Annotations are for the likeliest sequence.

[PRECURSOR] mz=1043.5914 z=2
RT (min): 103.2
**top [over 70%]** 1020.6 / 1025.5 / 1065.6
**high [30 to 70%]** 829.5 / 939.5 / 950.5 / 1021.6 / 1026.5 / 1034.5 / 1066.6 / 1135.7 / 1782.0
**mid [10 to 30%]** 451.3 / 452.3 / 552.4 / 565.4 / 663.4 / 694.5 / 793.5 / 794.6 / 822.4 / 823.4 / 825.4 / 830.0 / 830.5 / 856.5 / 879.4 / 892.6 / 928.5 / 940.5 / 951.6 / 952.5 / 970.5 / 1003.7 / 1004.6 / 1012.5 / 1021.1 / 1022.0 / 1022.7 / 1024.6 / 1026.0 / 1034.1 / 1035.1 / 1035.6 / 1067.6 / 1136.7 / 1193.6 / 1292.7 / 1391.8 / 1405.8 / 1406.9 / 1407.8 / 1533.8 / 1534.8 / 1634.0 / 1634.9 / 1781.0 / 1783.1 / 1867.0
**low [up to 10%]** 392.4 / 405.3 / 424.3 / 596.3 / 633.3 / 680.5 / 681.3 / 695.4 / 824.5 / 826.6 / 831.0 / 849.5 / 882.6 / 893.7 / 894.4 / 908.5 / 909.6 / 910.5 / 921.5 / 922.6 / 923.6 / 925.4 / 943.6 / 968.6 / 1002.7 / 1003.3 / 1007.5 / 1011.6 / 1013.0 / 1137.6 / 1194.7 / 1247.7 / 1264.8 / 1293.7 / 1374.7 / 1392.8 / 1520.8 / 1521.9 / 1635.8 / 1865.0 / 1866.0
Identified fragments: 451.3 -> y1 +K(+304.21) | 552.4 -> y2 +T | 680.5 -> y3 +Q | 793.5 -> y4 +L | 892.6 -> y5 +V | 1020.6 -> y6 +Q | 1135.7 -> y7 +N(+0.98) | 1391.8 -> y9 +QQ | 1520.8 -> y10 +E | 1634.0 -> y11 +L | 452.3 -> b1 +(+304.21)-F | 565.4 -> b2 +L | 694.5 -> b3 +E | 822.4 -> b4 +Q | 950.5 -> b5 +Q | 1065.6 -> b6 +N(+0.98) | 1193.6 -> b7 +Q | 1292.7 -> b8 +V | 1405.8 -> b9 +L | 1533.8 -> b10 +Q | 1634.9 -> b11 +T | 1002.7 -> y6-H2O | 424.3 -> a1 | 922.6 -> a5 | 1034.5 -> precursor-H2O²⁺ | 695.4 -> b3 isotope | 794.6 -> y4 isotope | 823.4 -> b4 isotope | 893.7 -> y5 isotope | 951.6 -> b5 isotope | 1066.6 -> b6 isotope | 1136.7 -> y7 isotope | 1194.7 -> b7 isotope | 1293.7 -> b8 isotope | 1392.8 -> y9 isotope | 1521.9 -> y10 isotope | 1534.8 -> b10 isotope | 1635.8 -> b11 isotope
Rank 1: (+304.21)-FLEQQN(+0.98)QVLQTK(+304.21) as its M+1 isotope [fairly high]
Calculated mass: 2084.1727 Da
Backbone bonds with an ion: 11 of 11
Neutral mass: 2085.168 Da (M+1 peak)

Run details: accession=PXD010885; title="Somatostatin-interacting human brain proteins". The sample was prepared from Homo sapiens. Experimental condition: material: brain frontal lobe extract; clinical group: non-dementia postmortem; extract: streptavidin affinity capture eluate with biotinylated somatostatin peptide baits; mixed baits: SST28, SST14, SST14Δ7–10 control. Proteins were proteolysed with trypsin. The mass spectrometer used was Orbitrap Fusion ETD, with CID as the fragmentation method. Fragment tolerance: 0.5 m/z.